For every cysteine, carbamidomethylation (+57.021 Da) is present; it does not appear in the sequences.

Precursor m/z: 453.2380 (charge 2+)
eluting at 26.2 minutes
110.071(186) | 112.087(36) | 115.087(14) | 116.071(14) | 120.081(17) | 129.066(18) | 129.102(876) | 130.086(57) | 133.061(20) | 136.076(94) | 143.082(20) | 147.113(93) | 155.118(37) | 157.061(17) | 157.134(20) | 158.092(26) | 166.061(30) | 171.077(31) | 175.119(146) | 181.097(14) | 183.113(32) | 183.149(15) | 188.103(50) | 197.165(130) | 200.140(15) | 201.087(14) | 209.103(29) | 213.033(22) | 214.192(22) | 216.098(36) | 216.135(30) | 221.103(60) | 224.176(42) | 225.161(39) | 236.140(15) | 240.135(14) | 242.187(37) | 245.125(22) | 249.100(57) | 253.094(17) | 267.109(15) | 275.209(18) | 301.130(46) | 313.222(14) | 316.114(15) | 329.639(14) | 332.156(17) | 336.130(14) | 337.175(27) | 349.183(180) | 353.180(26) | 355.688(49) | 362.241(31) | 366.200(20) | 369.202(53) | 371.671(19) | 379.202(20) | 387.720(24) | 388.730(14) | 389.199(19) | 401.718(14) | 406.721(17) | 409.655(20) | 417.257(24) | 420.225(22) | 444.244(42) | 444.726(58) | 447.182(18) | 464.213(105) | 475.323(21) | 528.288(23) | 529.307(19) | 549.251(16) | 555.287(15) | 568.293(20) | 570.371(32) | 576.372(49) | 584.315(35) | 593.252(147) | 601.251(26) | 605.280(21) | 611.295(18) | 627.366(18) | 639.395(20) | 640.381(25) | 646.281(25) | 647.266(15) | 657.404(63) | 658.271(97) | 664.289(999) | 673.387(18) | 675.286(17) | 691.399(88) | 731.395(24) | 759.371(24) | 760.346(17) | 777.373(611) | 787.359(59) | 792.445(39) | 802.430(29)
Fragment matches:
| m/z | ion |
|---|---|
| 175.119 | y1 |
| 349.183 | y3 |
| 464.213 | y4 |
| 593.252 | y5 |
| 664.289 | y6 |
| 777.373 | y7 |
| 242.187 | b2 |
| 313.222 | b3 |
| 158.092 | y1-NH3 |
| 245.125 | y2-NH3 |
| 332.156 | y3-NH3 |
| 447.182 | y4-NH3 |
| 646.281 | y6-H2O |
| 647.266 | y6-NH3 |
| 760.346 | y7-NH3 |
| 224.176 | b2-H2O |
| 225.161 | b2-NH3 |
| 214.192 | a2 |
| 444.726 | precursor-NH3²⁺ |
| 201.087 | AE internal |
| 316.114 | AED internal |
| 112.087 | imm(R-NH3) |
Ranking: {"KLAEDSSR": "very strong, 99%"}
Chemical formula: C36H64N12O15 | Precursor neutral mass: 904.461 Da

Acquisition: The digesting enzyme was trypsin. The instrument was Orbitrap Exploris 480, and the fragmentation method was HCD.